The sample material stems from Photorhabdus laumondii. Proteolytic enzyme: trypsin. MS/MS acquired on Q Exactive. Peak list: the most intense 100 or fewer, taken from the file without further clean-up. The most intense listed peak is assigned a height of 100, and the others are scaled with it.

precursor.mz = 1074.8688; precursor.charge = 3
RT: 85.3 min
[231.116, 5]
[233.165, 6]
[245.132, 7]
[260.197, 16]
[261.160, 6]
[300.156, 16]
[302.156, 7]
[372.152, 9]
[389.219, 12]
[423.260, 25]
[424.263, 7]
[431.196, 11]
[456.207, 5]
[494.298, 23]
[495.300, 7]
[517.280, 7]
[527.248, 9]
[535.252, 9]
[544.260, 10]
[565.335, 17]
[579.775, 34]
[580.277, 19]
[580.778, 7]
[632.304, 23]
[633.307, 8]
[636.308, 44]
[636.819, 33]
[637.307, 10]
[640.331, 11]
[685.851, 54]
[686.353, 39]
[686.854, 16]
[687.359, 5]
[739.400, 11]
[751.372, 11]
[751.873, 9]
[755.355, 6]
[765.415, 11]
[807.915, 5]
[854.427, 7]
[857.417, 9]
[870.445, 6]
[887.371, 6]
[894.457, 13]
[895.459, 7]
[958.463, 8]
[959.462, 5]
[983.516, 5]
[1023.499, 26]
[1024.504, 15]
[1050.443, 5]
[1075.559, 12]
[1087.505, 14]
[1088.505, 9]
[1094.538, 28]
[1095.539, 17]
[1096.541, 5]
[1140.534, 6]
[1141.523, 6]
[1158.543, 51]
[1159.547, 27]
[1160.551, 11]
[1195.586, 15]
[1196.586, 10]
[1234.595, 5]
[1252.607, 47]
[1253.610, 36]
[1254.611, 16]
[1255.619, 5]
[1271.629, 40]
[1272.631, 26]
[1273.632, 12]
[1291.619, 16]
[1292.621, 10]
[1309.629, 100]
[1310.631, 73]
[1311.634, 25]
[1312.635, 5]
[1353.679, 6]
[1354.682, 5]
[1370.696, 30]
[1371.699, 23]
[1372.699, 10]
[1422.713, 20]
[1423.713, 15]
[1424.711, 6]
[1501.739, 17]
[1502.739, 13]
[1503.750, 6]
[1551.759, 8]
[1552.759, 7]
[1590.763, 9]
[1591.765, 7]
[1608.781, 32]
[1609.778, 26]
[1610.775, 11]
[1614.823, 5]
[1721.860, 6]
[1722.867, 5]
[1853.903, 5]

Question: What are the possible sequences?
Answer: LFQQDPQTEAIVMIGEIGGTAEEEAAAYIK
Estimated probability: 99%

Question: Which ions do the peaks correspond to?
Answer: 1309.629 = y13 | 1310.631 = y13+i | 1158.543 = b10 | 1252.607 = y12 | 1271.629 = b11 | 1253.610 = y12+i | 1608.781 = y16 | 1370.696 = b12 | 1094.538 = y10 | 1159.547 = b10+i | 1023.499 = y9 | 1272.631 = b11+i | 1609.778 = y16+i | 1311.634 = y13+2i | 423.260 = y3 | 1371.699 = b12+i | 632.304 = b5 | 494.298 = y4 | 1422.713 = y14 | 1501.739 = b13 | 1095.539 = y10+i | 565.335 = y5 | 1254.611 = y12+2i | 300.156 = internal-IGE | 1291.619 = y13-H2O | 260.197 = y2 | 1195.586 = y11 | 1024.504 = y9+i | 1423.713 = y14+i | 1087.505 = b9 | 894.457 = y8 | 1502.739 = b13+i | 389.219 = b3 | 1273.632 = b11+2i | 1610.775 = y16+2i | 431.196 = internal-MIGE | 765.415 = y7 | 640.331 = internal-PQTEAI | 1160.551 = b10+2i | 1292.621 = y13-H2O+i | 1372.699 = b12+2i | 1196.586 = y11+i | 372.152 = internal-QQD | 1590.763 = y16-H2O | 857.417 = b7 | 527.248 = internal-PQTEA | 1088.505 = b9+i | 1551.759 = y15 | 633.307 = b5+i | 958.463 = b8 | 1552.759 = y15+i | 245.132 = internal-MI | 895.459 = y8+i | 302.156 = internal-MIG | 517.280 = b4 | 1591.765 = y16-H2O+i | 424.263 = y3+i | 495.300 = y4+i | 1424.711 = y14+2i | 1721.860 = y17 | 1140.534 = b10-H2O | 1503.750 = b13+2i | 1141.523 = b10-NH3 | 261.160 = b2 | 233.165 = a2 | 1312.635 = y13+3i | 1722.867 = y17+i | 1096.541 = y10+2i | 231.116 = internal-VM | 959.462 = b8+i | 1255.619 = y12+3i | 1614.823 = b14 | 456.207 = internal-PQTE | 1234.595 = y12-H2O